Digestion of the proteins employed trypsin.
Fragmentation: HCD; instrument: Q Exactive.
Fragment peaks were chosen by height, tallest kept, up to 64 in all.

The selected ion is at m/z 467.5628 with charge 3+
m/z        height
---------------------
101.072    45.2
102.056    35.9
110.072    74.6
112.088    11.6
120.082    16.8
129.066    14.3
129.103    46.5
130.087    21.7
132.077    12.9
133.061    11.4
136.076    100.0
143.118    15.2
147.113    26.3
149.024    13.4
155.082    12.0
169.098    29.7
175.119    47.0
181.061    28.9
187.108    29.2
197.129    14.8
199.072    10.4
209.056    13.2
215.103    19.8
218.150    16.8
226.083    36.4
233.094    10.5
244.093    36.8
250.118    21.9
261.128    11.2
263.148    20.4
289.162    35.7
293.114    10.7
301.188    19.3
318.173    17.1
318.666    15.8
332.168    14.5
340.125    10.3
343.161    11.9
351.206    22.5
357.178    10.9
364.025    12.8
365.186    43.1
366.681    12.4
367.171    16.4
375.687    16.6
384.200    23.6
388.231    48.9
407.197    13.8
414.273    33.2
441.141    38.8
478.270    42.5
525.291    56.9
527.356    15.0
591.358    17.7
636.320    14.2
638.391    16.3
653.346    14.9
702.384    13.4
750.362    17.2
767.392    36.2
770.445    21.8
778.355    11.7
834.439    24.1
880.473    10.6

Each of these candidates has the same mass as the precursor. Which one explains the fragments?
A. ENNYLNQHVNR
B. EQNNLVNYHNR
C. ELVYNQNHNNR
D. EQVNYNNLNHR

ENNYLNQHVNR, candidate A. b and y ions matched to peaks: 11 for A, 3 for B, 3 for C and 6 for D.

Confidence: 0.99
What each peak is: 101.07 is immonium Q | 102.06 is a1 | 110.07 is immonium H | 112.09 is immonium R-NH3 | 136.08 is immonium Y | 175.12 is y1 | 226.08 is b2-H2O | 244.09 is b2 | 263.15 is y4(2+) | 289.16 is y2 | 318.67 is y5-NH3(2+) | 340.13 is b3-H2O | 375.69 is y6-NH3(2+) | 384.20 is y6(2+) | 388.23 is y3 | 525.29 is y4 | 636.32 is y10(2+) | 653.35 is y5 | 750.36 is y6-NH3 | 767.39 is y6 | 880.47 is y7